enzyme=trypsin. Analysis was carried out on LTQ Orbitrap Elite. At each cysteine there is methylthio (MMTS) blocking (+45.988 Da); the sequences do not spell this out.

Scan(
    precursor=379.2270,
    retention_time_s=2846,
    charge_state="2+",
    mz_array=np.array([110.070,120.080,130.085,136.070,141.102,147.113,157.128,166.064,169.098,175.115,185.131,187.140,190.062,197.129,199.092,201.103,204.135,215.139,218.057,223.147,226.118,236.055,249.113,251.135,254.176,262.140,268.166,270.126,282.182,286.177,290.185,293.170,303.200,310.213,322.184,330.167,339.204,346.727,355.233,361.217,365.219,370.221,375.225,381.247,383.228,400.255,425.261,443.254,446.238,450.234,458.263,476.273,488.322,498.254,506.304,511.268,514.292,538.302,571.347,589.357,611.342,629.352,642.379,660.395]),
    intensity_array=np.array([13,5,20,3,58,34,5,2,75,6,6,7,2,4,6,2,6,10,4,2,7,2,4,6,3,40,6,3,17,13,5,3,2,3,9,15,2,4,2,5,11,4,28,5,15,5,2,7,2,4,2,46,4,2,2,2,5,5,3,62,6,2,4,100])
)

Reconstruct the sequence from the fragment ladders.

The precursor appears at m/z 379.2270 with charge 2+; its neutral mass is 756.439 Da.

y ions in order from the C-terminus, measured from water plus a proton (19.018):
y1 147.113: +128.095 = K
y2 262.140: +115.027 = D
y3 375.225: +113.085 = L/I
y4 476.273: +101.048 = T
y5 589.357: +113.084 = L/I
y6 660.395: +71.038 = A
How far from the last y ion to MH+? 97.05 = P

Reading the b ions from the N-terminus, with a proton (1.007) as the start:
b2 169.098: +168.091 = a gap that may be A + P (this step gives no order)
b3 282.182: +113.084 = L/I
b4 383.228: +101.046 = T
b6 611.342: +228.114 = a gap that may be D + L/I, or E + V (this step gives no order)
Between the last b ion and the whole peptide (MH+ - H2O): 128.09 = K

Answer: the peptide is PAITLDK, with calculated mass 756.438 Da. The steps do not tell L from I, so the letters chosen there are not shown by the ladders.

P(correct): 0.99
Fragment annotation:
y1-NH3+: 130.09
a2+: 141.10
y1+: 147.11
b2+: 169.10
internal-IT-H2O: 197.13
internal-IT: 215.14
y2+: 262.14
b3+: 282.18
y5-H2O++: 286.18
y6-NH3++: 322.18
internal-TLD: 330.17
a4+: 355.23
b4-H2O+: 365.22
prec-H2O++: 370.22
y3+: 375.23
b4+: 383.23
internal-ITLD: 443.25
y4-H2O+: 458.26
y4+: 476.27
y5-H2O+: 571.35
y5+: 589.36
b6+: 611.34
y6-H2O+: 642.38
y6+: 660.40